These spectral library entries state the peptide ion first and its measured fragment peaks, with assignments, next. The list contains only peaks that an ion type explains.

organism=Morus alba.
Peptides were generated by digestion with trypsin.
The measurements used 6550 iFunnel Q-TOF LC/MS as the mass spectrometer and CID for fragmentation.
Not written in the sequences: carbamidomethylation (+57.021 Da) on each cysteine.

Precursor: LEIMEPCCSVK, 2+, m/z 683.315
1123.497/33 y9
1010.406/42 y8
879.371/26 y7
750.326/63 y6
674.796/11 precursor-NH3^2
616.302/25 b5
588.301/8 a5
562.245/17 y9^2
493.241/27 y4
374.173/7 int EIM
356.216/80 b3
333.217/6 y3
258.091/14 int PC
245.132/15 int IM
243.132/64 b2
215.139/19 a2
147.112/39 y1
101.107/9 immonium K
86.096/100 immonium L/I
72.080/22 immonium V
P(correct): 0.99

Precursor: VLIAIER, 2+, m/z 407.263
714.442/9 y6
601.366/98 y5
488.278/49 y4
417.244/6 y3
397.273/10 b4
357.731/9 y6^2
326.240/10 b3
301.187/16 y5^2
227.175/2 int LI
213.160/76 b2
199.179/17 int LI-CO
186.166/11 a2 iso1
185.165/67 a2
185.130/4 int IA
175.119/8 y1
86.096/100 immonium L/I
72.080/67 immonium V
P(correct): 0.85

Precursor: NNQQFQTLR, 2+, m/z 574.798
920.491/30 y7
843.363/13 b7-H2O
792.429/71 y6
664.370/39 y5
646.353/15 y5-H2O
632.286/10 b5
615.251/12 b5-NH3
566.283/100 precursor-NH3^2
565.784/36 precursor-H2O^2
517.312/38 y4
509.257/21 y8-NH3^2
485.204/34 b4
468.179/9 b4-NH3
460.739/17 y7^2
389.250/64 y3
357.154/31 b3
340.119/86 b3-NH3
288.199/19 y2
229.092/21 b2
212.064/87 b2-NH3
175.116/92 y1
120.079/18 immonium F
101.070/49 immonium Q
87.055/48 a1
84.044/14 immonium Q-NH3
P(correct): 0.99

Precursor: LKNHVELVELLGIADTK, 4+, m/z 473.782
1062.579/4 b9
673.390/4 b12^2
604.330/20 y6
588.341/14 b10^2
579.331/2 b10-H2O^2
547.314/4 y5
531.799/17 b9^2
434.226/16 y4
406.744/4 y8-H2O^2
363.182/2 y3
361.202/2 b6^2
274.162/4 y5^2
248.160/10 y2
86.096/100 immonium L/I
72.079/8 immonium V
P(correct): 0.90

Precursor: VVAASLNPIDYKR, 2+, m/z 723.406
1176.644/51 y10
1106.576/33 y9 iso1
1105.580/30 y9
1018.547/22 y8
905.471/73 y7
865.513/22 b9
791.434/71 y6
673.871/56 y12^2
624.334/30 y11^2
553.298/26 y9^2
466.281/63 y3
341.212/68 b4
303.209/63 y2
199.145/59 b2
175.117/23 y1
171.145/95 a2
72.080/100 immonium V
70.063/27 immonium P
P(correct): 0.90